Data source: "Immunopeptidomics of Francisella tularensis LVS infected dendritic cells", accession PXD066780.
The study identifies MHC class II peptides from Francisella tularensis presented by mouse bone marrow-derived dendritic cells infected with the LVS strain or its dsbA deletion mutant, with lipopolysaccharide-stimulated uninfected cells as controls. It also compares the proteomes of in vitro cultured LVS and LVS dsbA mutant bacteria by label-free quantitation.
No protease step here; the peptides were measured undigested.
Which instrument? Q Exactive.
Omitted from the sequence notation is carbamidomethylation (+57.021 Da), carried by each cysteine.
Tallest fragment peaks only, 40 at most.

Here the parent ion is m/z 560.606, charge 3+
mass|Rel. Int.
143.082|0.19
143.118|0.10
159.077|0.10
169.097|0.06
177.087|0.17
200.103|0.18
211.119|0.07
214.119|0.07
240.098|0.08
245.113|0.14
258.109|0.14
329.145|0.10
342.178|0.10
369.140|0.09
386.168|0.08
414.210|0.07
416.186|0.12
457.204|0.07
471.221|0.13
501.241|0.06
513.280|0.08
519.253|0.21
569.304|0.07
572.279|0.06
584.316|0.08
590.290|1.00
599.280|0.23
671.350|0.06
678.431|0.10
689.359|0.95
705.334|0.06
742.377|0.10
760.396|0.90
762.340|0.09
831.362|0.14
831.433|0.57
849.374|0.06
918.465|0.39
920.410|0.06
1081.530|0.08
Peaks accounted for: 590.29: y6 | 689.36: y7 | 760.40: y8 | 831.43: y9 | 918.47: y10 | 599.28: b6 | 519.25: y5 | 143.08: b2 | 200.10: internal-AQ | 177.09: y2 | 258.11: internal-QE | 831.36: b8-H2O | 471.22: b5 | 159.08: y2-H2O | 342.18: b4 | 329.15: internal-AQE | 762.34: b7 | 386.17: internal-QEQ | 1081.53: y11 | 240.10: internal-QE-H2O | 214.12: b3 | 414.21: internal-ARGE | 457.20: internal-AQEQ | 572.28: y6-H2O | 671.35: y7-H2O | 920.41: b9 | 849.37: b8 | 501.24: y5-H2O
Candidates:
* AAAQEQYSAAVARGESA (prob. 0.99)
Mods: none | Bond coverage: 12 of 16 | Protein match: Inter-alpha-trypsin inhibitor heavy chain H4 (ITIH4, Q3T052) | Protein positions: 100-116 | Protein's organism: Bos taurus | Precursor neutral mass: 1678.796 Da | Order taken from the database: R13-E15, S16-A17